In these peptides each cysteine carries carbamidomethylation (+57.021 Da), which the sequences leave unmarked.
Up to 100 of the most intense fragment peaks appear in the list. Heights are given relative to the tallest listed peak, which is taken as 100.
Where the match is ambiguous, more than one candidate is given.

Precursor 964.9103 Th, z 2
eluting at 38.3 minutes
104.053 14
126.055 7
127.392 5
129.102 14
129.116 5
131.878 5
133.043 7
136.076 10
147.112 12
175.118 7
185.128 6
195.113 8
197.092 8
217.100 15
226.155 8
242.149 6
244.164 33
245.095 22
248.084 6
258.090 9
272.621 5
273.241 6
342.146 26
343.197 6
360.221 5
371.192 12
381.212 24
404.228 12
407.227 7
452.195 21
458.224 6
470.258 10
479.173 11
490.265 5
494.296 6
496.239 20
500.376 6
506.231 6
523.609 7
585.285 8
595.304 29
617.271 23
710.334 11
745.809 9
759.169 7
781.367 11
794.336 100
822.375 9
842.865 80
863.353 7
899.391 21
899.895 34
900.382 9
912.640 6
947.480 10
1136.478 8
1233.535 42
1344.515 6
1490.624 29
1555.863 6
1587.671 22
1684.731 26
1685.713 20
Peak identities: y1 = 147.11 | y2 = 244.16 | y3 = 407.23 | y7 = 822.38 | y10 = 1136.48 | y11 = 1233.54 | y11^2 = 617.27 | y13 = 1490.62 | y13^2 = 745.81 | y14 = 1587.67 | y14^2 = 794.34 | y15 = 1684.73 | y15^2 = 842.87 | b2 = 245.10 | b3 = 342.15 | y1-18 = 129.10 | y2-18 = 226.16 | a2 = 217.10 | internal PP = 195.11 | internal PC = 258.09 | internal PPPC = 452.20 | immonium M = 104.05 | immonium C(cam) = 133.04 | immonium Y = 136.08
Suggested sequence: M(ox)PPPPCPPGCPSACYPK
Probability correct: 0.98
Could also be: none close
Theoretical neutral mass: 1927.8089 Da
Bond coverage: 9 of 16
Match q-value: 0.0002
Protein: Leucine-rich repeat extensin-like protein 3 (LOC116296498, A0A6P8I6N5)
Residues: 107-123
Measured neutral mass: 1927.806 Da

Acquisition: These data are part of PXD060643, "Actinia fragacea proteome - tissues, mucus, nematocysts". Taxon: Actinia fragacea. Conditions of this sample: material: nematocysts; extract: SDT buffer protein extract, trypsin digest. Digested with trypsin. Instrument: Q Exactive HF.